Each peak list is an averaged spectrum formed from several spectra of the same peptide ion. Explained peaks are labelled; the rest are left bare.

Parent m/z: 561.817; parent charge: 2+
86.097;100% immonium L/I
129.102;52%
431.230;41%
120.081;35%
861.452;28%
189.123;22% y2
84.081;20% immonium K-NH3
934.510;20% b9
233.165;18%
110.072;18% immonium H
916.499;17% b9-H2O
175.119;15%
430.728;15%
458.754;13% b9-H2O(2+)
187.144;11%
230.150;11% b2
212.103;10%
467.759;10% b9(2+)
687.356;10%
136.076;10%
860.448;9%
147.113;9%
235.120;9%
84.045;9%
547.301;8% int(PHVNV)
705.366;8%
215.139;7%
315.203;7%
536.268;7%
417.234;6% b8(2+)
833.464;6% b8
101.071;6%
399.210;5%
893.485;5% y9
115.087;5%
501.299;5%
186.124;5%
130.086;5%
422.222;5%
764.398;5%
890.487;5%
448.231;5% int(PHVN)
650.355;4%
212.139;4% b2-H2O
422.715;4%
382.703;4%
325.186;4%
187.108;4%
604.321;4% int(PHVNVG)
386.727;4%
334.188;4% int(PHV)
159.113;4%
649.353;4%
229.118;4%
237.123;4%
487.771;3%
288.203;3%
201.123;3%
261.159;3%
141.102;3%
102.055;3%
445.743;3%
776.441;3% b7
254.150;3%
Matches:
1) TKPHVNVGTIG (confidence 0.90)
Monoisotopic mass: 1121.6193 Da; Explained intensity: 40%; Residues whose order the peaks leave open: T1-K2, P3-V7, I10-G11

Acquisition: The sample was prepared from Escherichia coli. Fragmentation by HCD.